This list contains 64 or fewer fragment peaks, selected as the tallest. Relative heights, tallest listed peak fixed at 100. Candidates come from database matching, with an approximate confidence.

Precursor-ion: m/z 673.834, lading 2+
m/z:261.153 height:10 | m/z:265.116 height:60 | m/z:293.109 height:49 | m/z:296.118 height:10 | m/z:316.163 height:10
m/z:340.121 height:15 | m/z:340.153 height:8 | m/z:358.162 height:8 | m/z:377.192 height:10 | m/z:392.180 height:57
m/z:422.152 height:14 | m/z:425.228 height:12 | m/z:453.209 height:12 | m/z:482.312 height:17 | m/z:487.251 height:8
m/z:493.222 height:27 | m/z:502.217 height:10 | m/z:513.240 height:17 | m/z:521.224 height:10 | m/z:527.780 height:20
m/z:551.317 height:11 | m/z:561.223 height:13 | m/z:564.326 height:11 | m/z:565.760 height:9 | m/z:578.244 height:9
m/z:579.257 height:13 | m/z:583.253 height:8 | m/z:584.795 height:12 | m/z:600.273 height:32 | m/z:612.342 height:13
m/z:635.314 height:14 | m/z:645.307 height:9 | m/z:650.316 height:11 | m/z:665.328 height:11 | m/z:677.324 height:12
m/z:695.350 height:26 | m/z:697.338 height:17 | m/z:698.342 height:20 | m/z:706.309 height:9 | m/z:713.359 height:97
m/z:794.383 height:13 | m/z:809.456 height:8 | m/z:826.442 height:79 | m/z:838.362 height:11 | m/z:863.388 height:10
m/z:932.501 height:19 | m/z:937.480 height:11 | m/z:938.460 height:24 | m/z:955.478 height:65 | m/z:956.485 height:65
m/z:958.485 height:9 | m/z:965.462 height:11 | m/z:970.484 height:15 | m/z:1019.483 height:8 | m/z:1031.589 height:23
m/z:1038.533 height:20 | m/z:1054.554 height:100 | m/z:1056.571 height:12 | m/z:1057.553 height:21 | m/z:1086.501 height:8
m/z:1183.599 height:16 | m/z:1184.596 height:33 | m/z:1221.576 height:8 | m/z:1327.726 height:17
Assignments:
261.15 y2
265.12 a2
293.11 b2
358.16 int. EVE
392.18 b3
453.21 int. LSHD
513.24 y4
521.22 b4
527.78 y9(2+)
583.25 y5-NH3
600.27 y5
665.33 prec-NH3(2+)
695.35 y6-H2O
713.36 y6
826.44 y7
937.48 y8-H2O
938.46 y8-NH3
955.48 y8
956.49 y8+i
1054.55 y9
1086.50 b9
1183.60 y10
What it could be:
#1 YEVEILSHDNK - 0.99
Mods: none
Formula: C59H91N15O21
Calculated mass: 1345.6514 Da
Intensity explained: 58%
Backbone bonds with an ion: 8 of 10
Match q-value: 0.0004
Protein match: Delta(14)-sterol reductase LBR (Lbr, Q3U9G9)
Residues: 23-33
Observed mass: 1345.653 Da
Termini: one end was not made by the enzyme

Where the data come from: Sample: Mus musculus. The digesting enzyme was trypsin. Which instrument? timsTOF Pro. Fragments with a clear isotope pattern were recalculated as singly charged ions.